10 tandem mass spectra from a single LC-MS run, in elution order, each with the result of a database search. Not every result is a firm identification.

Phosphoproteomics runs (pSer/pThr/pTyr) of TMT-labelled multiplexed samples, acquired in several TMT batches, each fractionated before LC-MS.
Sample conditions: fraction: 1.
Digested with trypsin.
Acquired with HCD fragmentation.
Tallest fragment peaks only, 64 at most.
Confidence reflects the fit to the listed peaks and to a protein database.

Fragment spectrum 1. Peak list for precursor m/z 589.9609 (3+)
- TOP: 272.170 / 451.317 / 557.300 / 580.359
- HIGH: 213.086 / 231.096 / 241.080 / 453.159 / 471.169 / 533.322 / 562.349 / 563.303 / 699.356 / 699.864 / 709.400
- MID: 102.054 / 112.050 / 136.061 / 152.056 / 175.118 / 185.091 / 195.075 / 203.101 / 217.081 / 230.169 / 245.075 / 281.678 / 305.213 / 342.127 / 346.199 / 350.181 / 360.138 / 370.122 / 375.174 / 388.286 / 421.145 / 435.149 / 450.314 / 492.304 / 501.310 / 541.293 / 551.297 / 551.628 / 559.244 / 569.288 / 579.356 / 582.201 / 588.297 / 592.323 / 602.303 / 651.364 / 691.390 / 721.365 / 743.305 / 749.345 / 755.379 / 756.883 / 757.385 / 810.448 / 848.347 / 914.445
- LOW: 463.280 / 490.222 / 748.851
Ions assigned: y1+ = 175.118, y2+ = 272.170, y6+ = 749.345, y6++ = 375.174, b2+ = 533.322, b11++ = 748.851, y6-H3PO4+ = 651.364, y11-H3PO4++ = 569.288, b11-H3PO4++ = 699.864, precursor-H3PO4+++ = 557.300, imm. E = 102.054, whole tag = 305.213
Rank 1: [TMTpro]-VEPSSQSPGRS[Phospho]PR
Estimated confidence: 40%
Competing matches: -
Observed mass: 1766.861 Da

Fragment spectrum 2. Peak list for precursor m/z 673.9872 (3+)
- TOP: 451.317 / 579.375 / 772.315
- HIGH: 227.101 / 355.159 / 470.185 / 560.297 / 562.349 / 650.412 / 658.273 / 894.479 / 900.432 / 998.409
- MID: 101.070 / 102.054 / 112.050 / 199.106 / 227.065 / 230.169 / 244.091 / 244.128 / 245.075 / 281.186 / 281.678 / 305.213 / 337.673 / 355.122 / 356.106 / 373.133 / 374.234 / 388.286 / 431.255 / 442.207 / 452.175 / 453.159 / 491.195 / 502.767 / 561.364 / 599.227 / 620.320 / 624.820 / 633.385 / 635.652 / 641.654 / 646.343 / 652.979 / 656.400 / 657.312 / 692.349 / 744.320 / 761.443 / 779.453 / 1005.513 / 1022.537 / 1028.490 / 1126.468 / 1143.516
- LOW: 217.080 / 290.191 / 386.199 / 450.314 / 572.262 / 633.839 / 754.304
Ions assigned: y1+ = 451.317, y2+ = 579.375, y2++ = 290.191, y3+ = 650.412, y4+ = 779.453, y5+ = 894.479, y6+ = 1022.537, y8++ = 624.820, b3+ = 658.273, b4+ = 772.315, b6+ = 998.409, b7+ = 1126.468, y2-H2O+ = 561.364, y2-NH3+ = 562.349, y2-NH3++ = 281.678, y3-NH3+ = 633.385, y4-H2O+ = 761.443, y6-NH3+ = 1005.513, y6-H2O++ = 502.767, b2-H3PO4+ = 431.255, b3-H3PO4+ = 560.297, b4-H2O+ = 754.304, b6-H3PO4+ = 900.432, b7-H3PO4+ = 1028.490, b8-H3PO4+ = 1143.516, a4+ = 744.320, internal-PE-CO = 199.106, internal-DE-CO = 217.080, internal-DE-H2O = 227.065, internal-PE = 227.101, internal-EN = 244.091, internal-DE = 245.075, internal-EQD-H2O = 355.122, internal-PEQ = 355.159, internal-EQD = 373.133, internal-ENPE = 470.185, internal-PEQDE = 599.227, imm. Q = 101.070, imm. E = 102.054, whole tag = 305.213
Rank 1: [TMTpro]-S[Phospho]GENPEQDEAQK[TMTpro]
Estimated confidence: 99%
Competing matches: -
Chemical formula: C68[13C]14H133N18[15N]4O34P | Observed mass: 2018.940 Da

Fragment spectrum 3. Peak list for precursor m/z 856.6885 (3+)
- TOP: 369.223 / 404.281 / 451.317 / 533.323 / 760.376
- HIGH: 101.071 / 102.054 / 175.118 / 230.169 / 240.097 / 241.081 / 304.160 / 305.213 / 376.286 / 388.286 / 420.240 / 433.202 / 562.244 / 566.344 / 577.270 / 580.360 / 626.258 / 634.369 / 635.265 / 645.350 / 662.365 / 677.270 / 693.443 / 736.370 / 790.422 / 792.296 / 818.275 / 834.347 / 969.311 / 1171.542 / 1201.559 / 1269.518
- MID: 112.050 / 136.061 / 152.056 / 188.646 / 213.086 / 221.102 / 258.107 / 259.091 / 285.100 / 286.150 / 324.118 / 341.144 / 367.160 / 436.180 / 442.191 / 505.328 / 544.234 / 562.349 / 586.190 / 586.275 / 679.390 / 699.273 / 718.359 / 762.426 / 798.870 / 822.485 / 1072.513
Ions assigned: y1+ = 175.118, y3+ = 369.223, y8+ = 834.347, b1+ = 420.240, b3+ = 645.350, b4+ = 760.376, b7+ = 1072.513, b8+ = 1201.559, y8-H3PO4+ = 736.370, y13-H3PO4+ = 1269.518, y13-H3PO4++ = 635.265, internal-PQD = 341.144, internal-PGPD = 367.160, internal-PSQE = 442.191, imm. Q = 101.071, imm. E = 102.054, whole tag = 305.213
Rank 1: [TMTpro]-DPQDPSQEPGPDS[Phospho]PGGSS[Phospho]PPR
Estimated confidence: 75%
Competing matches: [TMTpro]-DPQDPSQEPGPDS[Phospho]PGGS[Phospho]SPPR (confidence 10%)
The fragments leave the site open.
Observed mass: 2567.044 Da

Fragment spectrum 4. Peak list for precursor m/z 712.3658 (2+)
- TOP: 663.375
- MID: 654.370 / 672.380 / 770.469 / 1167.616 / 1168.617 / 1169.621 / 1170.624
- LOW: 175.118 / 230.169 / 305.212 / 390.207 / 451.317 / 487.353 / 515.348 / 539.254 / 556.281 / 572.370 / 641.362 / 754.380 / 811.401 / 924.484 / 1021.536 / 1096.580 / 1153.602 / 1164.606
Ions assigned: y1+ = 175.118, y3+ = 390.207, b2+ = 515.348, b3+ = 572.370, b5+ = 770.469, y5-H3PO4+ = 556.281, y7-H3PO4+ = 754.380, y8-H3PO4+ = 811.401, y9-H3PO4+ = 924.484, a2+ = 487.353, precursor-H3PO4++ = 663.375, whole tag = 305.212
Rank 1: [TMTpro]-PLGPTPS[Phospho]QSR
Estimated confidence: 90%
Competing matches: -
Chemical formula: C52[13C]7H100N15[15N]2O21P | Observed mass: 1422.717 Da

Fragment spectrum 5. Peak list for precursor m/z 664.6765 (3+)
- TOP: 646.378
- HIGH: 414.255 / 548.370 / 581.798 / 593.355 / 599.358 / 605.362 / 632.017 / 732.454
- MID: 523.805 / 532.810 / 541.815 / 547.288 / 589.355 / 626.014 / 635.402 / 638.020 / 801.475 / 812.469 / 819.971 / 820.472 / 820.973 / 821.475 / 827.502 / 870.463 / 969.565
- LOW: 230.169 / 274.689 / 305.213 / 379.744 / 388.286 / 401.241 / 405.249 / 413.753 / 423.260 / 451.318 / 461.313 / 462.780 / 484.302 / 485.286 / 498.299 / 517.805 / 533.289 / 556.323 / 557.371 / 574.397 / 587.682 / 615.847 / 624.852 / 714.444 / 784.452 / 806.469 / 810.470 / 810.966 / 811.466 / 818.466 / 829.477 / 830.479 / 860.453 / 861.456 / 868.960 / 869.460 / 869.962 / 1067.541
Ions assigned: y1+ = 451.318, y2+ = 548.370, y2++ = 274.689, y3+ = 635.402, y4+ = 732.454, y7+ = 1067.541, b1+ = 461.313, b2+ = 574.397, b4++ = 379.744, b7++ = 547.288, y4-H2O+ = 714.444, y5-H3PO4+ = 801.475, y5-H3PO4++ = 401.241, y7-H3PO4+ = 969.565, y7-H3PO4++ = 485.286, b2-NH3+ = 557.371, b5-H3PO4+ = 827.502, b5-H3PO4++ = 414.255, b6-H3PO4++ = 462.780, b7-H3PO4++ = 498.299, b8-H3PO4++ = 581.798, precursor-H3PO4+++ = 632.017, whole tag = 305.213
Rank 1: [TMTpro]-RLPSS[Phospho]PAS[Phospho]PSPK[TMTpro]
Estimated confidence: 98%
Competing matches: -
Chemical formula: C69[13C]14H142N18[15N]4O29P2 | Observed mass: 1991.008 Da

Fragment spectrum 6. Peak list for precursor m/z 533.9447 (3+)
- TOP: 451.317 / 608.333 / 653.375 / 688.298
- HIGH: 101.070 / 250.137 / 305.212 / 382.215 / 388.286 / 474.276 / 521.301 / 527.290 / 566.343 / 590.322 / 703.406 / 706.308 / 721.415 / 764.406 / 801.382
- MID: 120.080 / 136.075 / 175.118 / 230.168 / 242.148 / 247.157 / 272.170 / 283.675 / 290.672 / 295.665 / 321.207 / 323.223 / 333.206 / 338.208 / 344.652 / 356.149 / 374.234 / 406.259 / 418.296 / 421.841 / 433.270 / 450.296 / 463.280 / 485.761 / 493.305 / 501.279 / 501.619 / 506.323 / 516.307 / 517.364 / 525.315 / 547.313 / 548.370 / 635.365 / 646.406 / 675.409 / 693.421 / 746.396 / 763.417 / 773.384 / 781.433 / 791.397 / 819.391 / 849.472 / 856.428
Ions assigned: y1+ = 451.317, y2+ = 566.343, y2++ = 283.675, y3+ = 653.375, y4+ = 781.433, b3+ = 706.308, b4+ = 819.391, y3-H2O+ = 635.365, y4-H2O+ = 763.417, y4-NH3+ = 764.406, y4-H2O++ = 382.215, b2-H3PO4+ = 521.301, b3-H3PO4+ = 608.333, b3-H2O+ = 688.298, b4-H3PO4+ = 721.415, b4-H2O+ = 801.382, b5-H3PO4+ = 849.472, a4+ = 791.397, internal-LQ = 242.148, imm. Q = 101.070, imm. F = 120.080, whole tag = 305.212
Rank 1: [TMTpro]-S[Phospho]FSLQSDK[TMTpro]
Estimated confidence: 98%
Competing matches: -
Chemical formula: C55[13C]14H113N12[15N]4O24P | Observed mass: 1598.812 Da

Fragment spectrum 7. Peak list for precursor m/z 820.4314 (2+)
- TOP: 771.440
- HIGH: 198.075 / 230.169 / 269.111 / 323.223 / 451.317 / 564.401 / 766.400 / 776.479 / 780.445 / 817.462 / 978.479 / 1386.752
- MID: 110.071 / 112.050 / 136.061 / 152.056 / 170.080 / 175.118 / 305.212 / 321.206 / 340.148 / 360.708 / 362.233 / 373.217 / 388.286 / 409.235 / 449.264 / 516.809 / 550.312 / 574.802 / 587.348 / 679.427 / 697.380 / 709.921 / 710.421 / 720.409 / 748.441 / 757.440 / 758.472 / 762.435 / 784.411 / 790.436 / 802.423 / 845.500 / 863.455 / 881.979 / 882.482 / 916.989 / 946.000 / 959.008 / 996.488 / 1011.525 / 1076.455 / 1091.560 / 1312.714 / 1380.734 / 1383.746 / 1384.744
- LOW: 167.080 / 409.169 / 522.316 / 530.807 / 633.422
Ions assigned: y1+ = 451.317, y2+ = 564.401, y3+ = 679.427, y4+ = 776.479, b1+ = 362.233, b2+ = 449.264, b3+ = 550.312, b4+ = 697.380, b7+ = 1076.455, y4-H2O+ = 758.472, y5-H3PO4+ = 845.500, b5-H3PO4+ = 766.400, b6-H3PO4+ = 863.455, b7-H3PO4+ = 978.479, b8-H3PO4+ = 1091.560, a3+ = 522.316, precursor-H3PO4++ = 771.440, whole tag = 305.212
Rank 1: [TMTpro]-GSTFS[Phospho]PDLK[TMTpro]
Estimated confidence: 99%
Competing matches: -
Chemical formula: C58[13C]14H117N12[15N]4O24P | Observed mass: 1638.848 Da

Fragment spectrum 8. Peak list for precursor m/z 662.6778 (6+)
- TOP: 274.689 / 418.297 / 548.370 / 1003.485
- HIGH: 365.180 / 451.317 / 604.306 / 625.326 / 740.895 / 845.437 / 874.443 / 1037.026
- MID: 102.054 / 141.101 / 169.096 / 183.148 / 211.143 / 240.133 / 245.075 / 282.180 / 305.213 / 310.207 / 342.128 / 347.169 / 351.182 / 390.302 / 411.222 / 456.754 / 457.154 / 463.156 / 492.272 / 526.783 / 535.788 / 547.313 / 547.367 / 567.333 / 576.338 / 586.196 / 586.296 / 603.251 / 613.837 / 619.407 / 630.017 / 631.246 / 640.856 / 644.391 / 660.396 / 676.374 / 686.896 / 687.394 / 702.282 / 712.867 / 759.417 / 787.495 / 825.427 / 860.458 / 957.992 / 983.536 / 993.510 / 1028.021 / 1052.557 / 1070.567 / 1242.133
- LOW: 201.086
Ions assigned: y1+ = 451.317, y2+ = 548.370, y2++ = 274.689, y3+ = 619.407, y3++ = 310.207, y5+ = 787.495, y9++ = 625.326, b1+ = 418.297, b3+ = 644.391, b4+ = 759.417, b5+ = 874.443, b6+ = 1003.485, b10++ = 712.867, b13++ = 845.437, b16++ = 957.992, b17++ = 993.510, b18++ = 1037.026, b22++ = 1242.133, y9-H3PO4++ = 576.338, b18-H2O++ = 1028.021, a1+ = 390.302, internal-PA-CO = 141.101, internal-PA = 169.096, internal-PL-CO = 183.148, internal-AE = 201.086, internal-PL = 211.143, internal-APA = 240.133, internal-ED = 245.075, internal-PLA = 282.180, internal-PED = 342.128, internal-PLAE = 411.222, internal-PEDD = 457.154, internal-PPST[Phospho] = 463.156, internal-PEDDE = 586.196, internal-PPST[Phospho]PA = 631.246, imm. E = 102.054, whole tag = 305.213
Rank 1: [TMTpro]-LPEDDEPPARPPAPAGASPLAEPAAPPST[Phospho]PAAPK[TMTpro]
Estimated confidence: 65%
Competing matches: [TMTpro]-LPEDDEPPARPPAPAGASPLAEPAAPPS[Phospho]TPAAPK[TMTpro] (confidence 25%)
The fragments leave the site open.
Observed mass: 3970.023 Da

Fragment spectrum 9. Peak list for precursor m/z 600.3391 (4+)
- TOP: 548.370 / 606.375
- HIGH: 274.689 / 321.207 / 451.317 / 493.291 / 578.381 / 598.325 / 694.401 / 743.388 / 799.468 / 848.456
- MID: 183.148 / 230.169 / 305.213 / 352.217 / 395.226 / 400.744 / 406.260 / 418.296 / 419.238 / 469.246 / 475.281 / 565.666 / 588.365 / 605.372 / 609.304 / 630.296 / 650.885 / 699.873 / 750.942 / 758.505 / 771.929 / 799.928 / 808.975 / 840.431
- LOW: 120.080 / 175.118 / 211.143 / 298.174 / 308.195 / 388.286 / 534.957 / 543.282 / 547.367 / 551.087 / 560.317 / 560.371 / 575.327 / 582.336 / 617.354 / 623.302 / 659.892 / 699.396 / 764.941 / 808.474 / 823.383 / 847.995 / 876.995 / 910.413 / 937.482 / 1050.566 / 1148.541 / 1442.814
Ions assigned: y1+ = 451.317, y2+ = 548.370, y2++ = 274.689, y4+ = 758.505, y9++ = 699.873, y10++ = 743.388, y11++ = 799.928, y12++ = 848.456, y13+++ = 598.325, b1+ = 406.260, b2+ = 493.291, b3+ = 606.375, y9-H3PO4++ = 650.885, y10-H3PO4++ = 694.401, y11-H3PO4++ = 750.942, y12-H3PO4++ = 799.468, y13-H3PO4++ = 847.995, b2-H2O+ = 475.281, b3-H2O+ = 588.365, b12-H3PO4++ = 771.929, b14-H3PO4++ = 876.995, a3+ = 578.381, internal-LP-CO = 183.148, internal-LP = 211.143, internal-SLP = 298.174, internal-LPP = 308.195, internal-SLPP = 395.226, whole tag = 305.213
Rank 1: [TMTpro]-TSLPPISPGRYS[Phospho]PIPK[TMTpro]
Estimated confidence: 95%
Competing matches: -
Chemical formula: C95[13C]14H179N22[15N]4O31P | Observed mass: 2397.327 Da

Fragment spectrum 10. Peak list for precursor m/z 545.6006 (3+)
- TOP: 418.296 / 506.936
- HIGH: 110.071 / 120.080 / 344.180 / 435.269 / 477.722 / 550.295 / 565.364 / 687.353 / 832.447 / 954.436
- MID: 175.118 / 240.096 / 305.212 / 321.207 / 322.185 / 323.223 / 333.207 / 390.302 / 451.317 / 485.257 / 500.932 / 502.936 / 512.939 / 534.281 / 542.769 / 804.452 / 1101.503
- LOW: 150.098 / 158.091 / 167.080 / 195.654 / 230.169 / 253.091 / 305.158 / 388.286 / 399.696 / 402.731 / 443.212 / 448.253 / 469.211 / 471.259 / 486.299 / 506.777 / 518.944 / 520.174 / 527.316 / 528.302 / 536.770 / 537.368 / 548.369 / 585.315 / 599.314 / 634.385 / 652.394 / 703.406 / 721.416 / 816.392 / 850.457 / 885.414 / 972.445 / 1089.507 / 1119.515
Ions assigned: y1+ = 175.118, y2+ = 322.185, y3+ = 435.269, y4+ = 550.295, y5+ = 687.353, y5++ = 344.180, y6+ = 816.392, b1+ = 418.296, b2+ = 565.364, b3+ = 652.394, y1-NH3+ = 158.091, y2-NH3+ = 305.158, y6-H2O++ = 399.696, y7-H3PO4+ = 885.414, y7-H3PO4++ = 443.212, y8-H3PO4+ = 972.445, y9-H3PO4+ = 1119.515, b3-H2O+ = 634.385, b4-H3PO4+ = 721.416, b5-H3PO4+ = 850.457, a1+ = 390.302, a2+ = 537.368, precursor-H3PO4+++ = 512.939, internal-HD = 253.091, imm. H = 110.071, imm. F = 120.080, whole tag = 305.212
Rank 1: [TMTpro]-IFSS[Phospho]EHDIFR
Estimated confidence: 99%
Competing matches: -
Chemical formula: C65[13C]7H109N16[15N]2O23P | Observed mass: 1633.780 Da